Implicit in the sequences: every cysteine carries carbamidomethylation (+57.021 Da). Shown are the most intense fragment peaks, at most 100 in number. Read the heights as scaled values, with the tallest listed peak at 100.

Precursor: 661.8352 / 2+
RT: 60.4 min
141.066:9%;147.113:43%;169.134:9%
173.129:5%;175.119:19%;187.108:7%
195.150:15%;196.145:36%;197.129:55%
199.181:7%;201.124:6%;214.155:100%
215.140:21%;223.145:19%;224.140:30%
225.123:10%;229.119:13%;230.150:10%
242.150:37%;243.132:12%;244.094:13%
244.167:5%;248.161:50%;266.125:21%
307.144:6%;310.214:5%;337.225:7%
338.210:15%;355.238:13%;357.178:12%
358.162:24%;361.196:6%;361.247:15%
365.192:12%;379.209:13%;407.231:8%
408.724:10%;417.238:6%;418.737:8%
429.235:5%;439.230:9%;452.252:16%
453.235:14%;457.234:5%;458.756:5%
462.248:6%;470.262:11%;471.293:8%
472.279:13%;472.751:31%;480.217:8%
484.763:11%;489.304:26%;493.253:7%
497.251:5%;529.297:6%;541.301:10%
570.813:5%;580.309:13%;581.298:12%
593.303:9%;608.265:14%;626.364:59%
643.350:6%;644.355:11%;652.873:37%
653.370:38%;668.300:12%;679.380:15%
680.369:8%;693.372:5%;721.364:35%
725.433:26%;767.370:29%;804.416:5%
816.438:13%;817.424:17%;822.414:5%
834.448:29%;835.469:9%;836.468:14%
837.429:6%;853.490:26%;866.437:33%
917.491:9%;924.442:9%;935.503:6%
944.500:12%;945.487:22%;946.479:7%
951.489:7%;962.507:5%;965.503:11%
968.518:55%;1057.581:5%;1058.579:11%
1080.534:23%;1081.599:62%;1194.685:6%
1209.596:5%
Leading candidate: LEDVVVNDTYR
Match probability: 90%
Modified residues: none; Share of listed intensity explained: 13%; Precursor neutral mass: 1321.656 Da; Residues whose order the peaks leave open: L1-E2, N7-D8, T9-Y10
Interpreted peaks: 175.119 y1 | 215.140 a2 | 225.123 b2-H2O | 243.132 b2 | 358.162 b3 | 429.235 a4 | 439.230 y3 | 457.234 b4 | 668.300 y5 | 767.370 y6 | 866.437 y7 | 965.503 y8 | 1080.534 y9
Another precursor seems to contribute: QLLDQVHQITK (2+), giving 147.113 y1 | 242.150 b2 | 248.161 y2 | 361.247 y3 | 470.262 b4 | 489.304 y4 | 626.364 y5 | 725.433 y6 | 834.448 b7 | 853.490 y7 | 962.507 b8 | 968.518 y8 | 1081.599 y9 | 1194.685 y10

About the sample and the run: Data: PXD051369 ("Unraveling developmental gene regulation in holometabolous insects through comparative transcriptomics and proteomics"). The analysed material came from Bombyx mori. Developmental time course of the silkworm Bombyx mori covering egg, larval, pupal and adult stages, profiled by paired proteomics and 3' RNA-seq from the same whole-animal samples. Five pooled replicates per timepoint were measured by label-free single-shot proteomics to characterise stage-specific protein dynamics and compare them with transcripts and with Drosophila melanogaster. Sample conditions: material: whole animal; time: pupa, day 3 post-pupation; stage: pupa. Enzyme used for proteolysis: trypsin. MS instrument: Orbitrap Exploris 480 | fragmentation: HCD.